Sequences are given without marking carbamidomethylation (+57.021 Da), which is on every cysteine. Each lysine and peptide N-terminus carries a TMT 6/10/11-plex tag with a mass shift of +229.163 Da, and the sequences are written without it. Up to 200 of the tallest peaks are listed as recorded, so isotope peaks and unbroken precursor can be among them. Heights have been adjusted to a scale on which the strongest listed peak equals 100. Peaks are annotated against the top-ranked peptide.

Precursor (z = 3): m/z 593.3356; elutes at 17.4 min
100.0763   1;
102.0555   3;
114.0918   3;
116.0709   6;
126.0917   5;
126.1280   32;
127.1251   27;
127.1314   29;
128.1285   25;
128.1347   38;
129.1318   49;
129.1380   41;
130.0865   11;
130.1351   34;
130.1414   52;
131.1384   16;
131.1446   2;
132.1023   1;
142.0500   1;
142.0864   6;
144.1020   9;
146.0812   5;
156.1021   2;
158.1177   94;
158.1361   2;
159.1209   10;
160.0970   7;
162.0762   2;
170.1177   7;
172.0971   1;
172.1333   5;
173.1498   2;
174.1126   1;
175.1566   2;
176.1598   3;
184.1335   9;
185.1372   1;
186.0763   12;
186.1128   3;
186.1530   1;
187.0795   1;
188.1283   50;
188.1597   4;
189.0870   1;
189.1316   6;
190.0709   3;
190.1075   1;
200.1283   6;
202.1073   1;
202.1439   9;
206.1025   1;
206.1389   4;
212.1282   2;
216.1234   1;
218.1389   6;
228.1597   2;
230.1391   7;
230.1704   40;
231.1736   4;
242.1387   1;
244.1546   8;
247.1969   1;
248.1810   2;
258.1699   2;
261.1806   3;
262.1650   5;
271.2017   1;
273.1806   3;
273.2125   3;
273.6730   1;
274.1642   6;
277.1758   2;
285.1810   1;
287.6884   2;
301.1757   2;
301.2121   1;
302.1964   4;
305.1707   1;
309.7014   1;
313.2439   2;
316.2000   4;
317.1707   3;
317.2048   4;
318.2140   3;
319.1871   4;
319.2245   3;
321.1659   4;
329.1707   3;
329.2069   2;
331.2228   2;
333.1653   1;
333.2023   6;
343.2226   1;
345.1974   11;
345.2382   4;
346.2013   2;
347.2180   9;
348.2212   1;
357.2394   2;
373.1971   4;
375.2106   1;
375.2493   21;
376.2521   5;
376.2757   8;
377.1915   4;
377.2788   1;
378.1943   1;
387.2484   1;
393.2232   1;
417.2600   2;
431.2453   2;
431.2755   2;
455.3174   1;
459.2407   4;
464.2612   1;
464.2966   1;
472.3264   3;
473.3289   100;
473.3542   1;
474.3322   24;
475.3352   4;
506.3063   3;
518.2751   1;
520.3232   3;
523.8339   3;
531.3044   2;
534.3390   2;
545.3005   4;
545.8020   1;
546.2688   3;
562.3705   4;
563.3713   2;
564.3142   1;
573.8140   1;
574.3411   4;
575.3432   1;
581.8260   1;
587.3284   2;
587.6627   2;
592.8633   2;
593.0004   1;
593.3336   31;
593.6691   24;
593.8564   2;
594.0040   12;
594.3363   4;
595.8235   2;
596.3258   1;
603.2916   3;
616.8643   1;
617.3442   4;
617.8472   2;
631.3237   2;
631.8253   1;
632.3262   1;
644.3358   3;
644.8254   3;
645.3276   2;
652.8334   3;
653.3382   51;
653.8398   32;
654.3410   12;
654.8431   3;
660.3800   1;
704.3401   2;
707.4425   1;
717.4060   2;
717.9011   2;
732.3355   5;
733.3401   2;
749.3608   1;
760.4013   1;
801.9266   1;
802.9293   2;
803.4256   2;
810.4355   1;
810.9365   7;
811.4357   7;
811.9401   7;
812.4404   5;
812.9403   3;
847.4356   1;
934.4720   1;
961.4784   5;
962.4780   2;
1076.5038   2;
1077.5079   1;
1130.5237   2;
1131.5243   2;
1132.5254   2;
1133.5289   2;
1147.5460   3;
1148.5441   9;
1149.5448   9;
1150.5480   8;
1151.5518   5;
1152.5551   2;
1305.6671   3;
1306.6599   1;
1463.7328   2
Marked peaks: y1 (376.2757), y2 (473.3289), y5++ (523.8339), y7++ (616.8643), y8++ (660.3800), y9++ (717.4060), b1 (345.1974), b2 (459.2407), b3 (546.2688), b4 (603.2916), b5 (732.3355), b6++ (545.3005), b7++ (595.8235), b8 (1305.6671), b8++ (653.3382), y2-H2O (455.3174), b8-H2O++ (644.3358), b8-NH3++ (644.8254), a2 (431.2453), a3 (518.2751), a5 (704.3401), p-H2O+++ (587.3284), p+++ (593.3336), int(KTD) (574.3411), Imm-E (102.0555), intact tag (230.1704), reporter ion (126.1280), reporter ion (127.1251), reporter ion (127.1314), reporter ion (128.1285), reporter ion (128.1347), reporter ion (129.1318), reporter ion (129.1380), reporter ion (130.1351), reporter ion (130.1414), reporter ion (131.1384), reporter ion (131.1446), intact tag iso1 (231.1736), b1 iso1 (346.2013), y1 iso1 (377.2788), y2 iso1 (474.3322), y2 iso2 (475.3352), b6++ iso1 (545.8020), int(KTD) iso1 (575.3432), p-H2O+++ iso1 (587.6627), p+++ iso1 (593.6691), p+++ iso2 (594.0040), p+++ iso3 (594.3363), b7++ iso1 (596.3258), b8-NH3++ iso1 (645.3276), b8++ iso1 (653.8398), b8++ iso2 (654.3410), b8++ iso3 (654.8431), y9++ iso1 (717.9011), b5 iso1 (733.3401), b8 iso1 (1306.6599)
Candidates:
1) DNSGEKTDPK (confidence 0.99)
Modifications: only the fixed ones
Theoretical neutral mass: 1776.9826 Da
Error: +1.3 ppm
Intensity explained: 56%
Bonds covered: 9 of 9
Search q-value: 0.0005
From protein: Histone deacetylase 2 (Hdac2, P70288)
Neutral mass: 1776.985 Da

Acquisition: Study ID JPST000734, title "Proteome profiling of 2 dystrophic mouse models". Sample: Mus musculus. enzyme=trypsin. Instrument used: Q Exactive. Fragmentation used: HCD.